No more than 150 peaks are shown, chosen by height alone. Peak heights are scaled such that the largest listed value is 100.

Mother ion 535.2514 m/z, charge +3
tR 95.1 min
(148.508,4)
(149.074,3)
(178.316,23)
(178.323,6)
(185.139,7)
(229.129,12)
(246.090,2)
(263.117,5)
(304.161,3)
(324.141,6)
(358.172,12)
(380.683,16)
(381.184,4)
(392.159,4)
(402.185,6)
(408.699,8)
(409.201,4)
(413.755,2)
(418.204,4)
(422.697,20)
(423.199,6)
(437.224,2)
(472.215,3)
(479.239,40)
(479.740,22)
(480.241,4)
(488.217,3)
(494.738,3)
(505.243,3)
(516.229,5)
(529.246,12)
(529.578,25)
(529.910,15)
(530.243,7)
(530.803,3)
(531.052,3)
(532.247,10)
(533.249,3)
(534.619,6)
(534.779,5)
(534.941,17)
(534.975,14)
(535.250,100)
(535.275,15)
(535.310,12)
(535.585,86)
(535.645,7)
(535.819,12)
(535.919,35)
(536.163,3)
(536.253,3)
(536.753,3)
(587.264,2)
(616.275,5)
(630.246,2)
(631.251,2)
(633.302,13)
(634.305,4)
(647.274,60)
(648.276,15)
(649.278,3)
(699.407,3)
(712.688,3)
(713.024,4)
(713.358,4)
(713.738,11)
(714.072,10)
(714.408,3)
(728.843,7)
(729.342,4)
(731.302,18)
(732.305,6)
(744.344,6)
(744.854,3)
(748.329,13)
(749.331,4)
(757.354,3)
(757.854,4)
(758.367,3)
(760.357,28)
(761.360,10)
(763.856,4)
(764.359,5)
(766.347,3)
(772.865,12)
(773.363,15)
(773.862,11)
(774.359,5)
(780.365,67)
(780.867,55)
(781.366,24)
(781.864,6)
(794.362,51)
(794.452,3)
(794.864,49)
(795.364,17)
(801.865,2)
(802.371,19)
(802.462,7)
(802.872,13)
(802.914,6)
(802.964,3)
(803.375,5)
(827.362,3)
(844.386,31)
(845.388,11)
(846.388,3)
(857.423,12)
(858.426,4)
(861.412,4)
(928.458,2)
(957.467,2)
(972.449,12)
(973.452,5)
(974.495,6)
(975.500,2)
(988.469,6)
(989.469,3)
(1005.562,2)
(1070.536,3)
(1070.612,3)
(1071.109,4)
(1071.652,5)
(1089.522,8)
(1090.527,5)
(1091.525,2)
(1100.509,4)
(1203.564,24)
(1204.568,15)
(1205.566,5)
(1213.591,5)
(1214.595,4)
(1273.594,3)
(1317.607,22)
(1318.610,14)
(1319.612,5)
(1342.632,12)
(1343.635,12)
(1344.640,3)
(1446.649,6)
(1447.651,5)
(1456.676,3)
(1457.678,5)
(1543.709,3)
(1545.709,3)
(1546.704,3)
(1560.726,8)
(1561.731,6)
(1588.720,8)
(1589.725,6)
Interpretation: MNELQDLLDNNER [75%] / MNELQDLIDNNER [25%]
Identified fragments, taking the likeliest candidate:
149.074 c1
246.090 b2
263.117 c2
304.161 y2
324.141 y5^2
380.683 y6^2
381.184 y6^2 isotope
392.159 c3
402.185 z3
418.204 y3
437.224 y7^2
488.217 b4
494.738 y8^2
505.243 c4
516.229 z4
529.246 precursor-H2O^3
529.578 precursor-NH3^3
529.910 precursor-NH3^3 isotope
530.243 precursor-NH3^3 2nd isotope
532.247 y4
533.249 y4 isotope
535.250 precursor^3
535.585 precursor^3 isotope
535.919 precursor^3 2nd isotope
536.253 precursor^3 3rd isotope
616.275 b5
630.246 y5-NH3
633.302 c5
634.305 c5 isotope
647.274 y5
648.276 y5 isotope
649.278 y5 2nd isotope
728.843 z12^2
729.342 z12^2 isotope
731.302 b6
732.305 b6 isotope
744.344 z6
748.329 c6
749.331 c6 isotope
760.357 y6
761.360 y6 isotope
802.371 precursor^2
802.872 precursor^2 isotope
803.375 precursor^2 2nd isotope
827.362 b7-NH3
844.386 b7
845.388 b7 isotope
846.388 b7 2nd isotope
857.423 z7
858.426 z7+H
861.412 c7
957.467 b8
972.449 z8
973.452 z8+H
974.495 c8
975.500 c8 isotope
988.469 y8
989.469 y8 isotope
1089.522 c9
1090.527 c9 isotope
1091.525 c9 2nd isotope
1100.509 z9
1203.564 c10
1204.568 c10 isotope
1205.566 c10 2nd isotope
1213.591 z10
1214.595 z10+H
1317.607 c11
1318.610 c11 isotope
1319.612 c11 2nd isotope
1342.632 z11
1343.635 z11+H
1344.640 z11+H isotope
1446.649 c12
1447.651 c12 isotope
1456.676 z12
1457.678 z12+H

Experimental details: Conditions of this sample: organism: Homo sapiens; method: Orbitrap Fusion Lumos, trypsin digest, EThcD. Proteins were proteolysed with trypsin. Acquired with EThcD fragmentation.